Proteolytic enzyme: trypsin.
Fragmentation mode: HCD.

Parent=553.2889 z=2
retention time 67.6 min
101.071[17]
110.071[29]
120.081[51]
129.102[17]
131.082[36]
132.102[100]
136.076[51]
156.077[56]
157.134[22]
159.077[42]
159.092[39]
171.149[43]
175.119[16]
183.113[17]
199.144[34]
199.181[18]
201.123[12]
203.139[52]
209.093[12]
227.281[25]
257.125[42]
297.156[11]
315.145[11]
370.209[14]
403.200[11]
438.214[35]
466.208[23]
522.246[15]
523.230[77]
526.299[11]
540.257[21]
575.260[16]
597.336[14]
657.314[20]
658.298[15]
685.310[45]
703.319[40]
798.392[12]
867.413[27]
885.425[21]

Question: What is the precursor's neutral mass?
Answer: The calculation (m/z − 1.00728) × 2 returns 1104.563 Da.

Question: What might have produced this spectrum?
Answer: QPAWGYISAL (0.99)

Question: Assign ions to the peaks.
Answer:
ion	m/z
y1	132.102
y2	203.139
b3	297.156
b5	540.257
b6	703.319
b2-NH3	209.093
b4-NH3	466.208
b5-H2O	522.246
b5-NH3	523.230
b6-H2O	685.310
b7-H2O	798.392
b8-H2O	885.425
a1	101.071
internal-SA-CO	131.082
internal-SA	159.077
internal-IS-H2O	183.113
internal-IS	201.123
internal-AWG	315.145
internal-PAWGY	575.260
immonium Y	136.076
immonium W	159.092

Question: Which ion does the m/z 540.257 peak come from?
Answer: The ion b5 accounts for m/z 540.257: the first 5 residues (QPAWG), charge 1+.

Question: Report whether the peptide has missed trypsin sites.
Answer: There are none.

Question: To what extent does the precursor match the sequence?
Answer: Taking 553.2875 as the calculated m/z, the error equals +2.6 ppm.

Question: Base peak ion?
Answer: The ion at m/z 132.102 is y1, corresponding to the last residue (L), charge 1+.